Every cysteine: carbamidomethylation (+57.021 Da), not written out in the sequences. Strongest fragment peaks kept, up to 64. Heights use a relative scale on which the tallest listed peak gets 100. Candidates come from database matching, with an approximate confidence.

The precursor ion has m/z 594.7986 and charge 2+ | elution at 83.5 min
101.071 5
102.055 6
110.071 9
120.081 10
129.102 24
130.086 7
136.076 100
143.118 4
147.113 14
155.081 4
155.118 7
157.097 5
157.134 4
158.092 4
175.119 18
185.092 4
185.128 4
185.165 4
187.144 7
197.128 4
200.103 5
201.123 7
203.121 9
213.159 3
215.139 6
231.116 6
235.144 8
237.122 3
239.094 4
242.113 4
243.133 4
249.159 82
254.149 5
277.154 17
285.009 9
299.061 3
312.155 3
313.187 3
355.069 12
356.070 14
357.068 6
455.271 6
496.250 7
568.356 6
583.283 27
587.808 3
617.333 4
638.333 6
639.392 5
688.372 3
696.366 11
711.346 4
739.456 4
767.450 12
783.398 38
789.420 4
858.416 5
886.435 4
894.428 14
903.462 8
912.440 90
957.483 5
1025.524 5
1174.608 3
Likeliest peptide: YIESLSSYAR (80%); else YLESLSSYAR (20%)
Mass alone cannot separate the I and L versions.
Neutral mass: 1187.583 Da
Peak labels, taking the likeliest candidate:
m/z 136.076: Y immonium
m/z 912.440: y8
m/z 249.159: a2
m/z 783.398: y7
m/z 583.283: y5
m/z 175.119: y1
m/z 277.154: b2
m/z 894.428: y8-H2O
m/z 696.366: y6
m/z 496.250: y4
m/z 201.123: internal SL
m/z 215.139: internal IE-CO
m/z 102.055: E immonium
m/z 1025.524: y9
m/z 243.133: internal IE
m/z 158.092: y1-NH3

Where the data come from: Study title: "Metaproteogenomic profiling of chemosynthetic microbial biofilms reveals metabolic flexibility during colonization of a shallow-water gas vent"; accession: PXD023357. Digest: trypsin.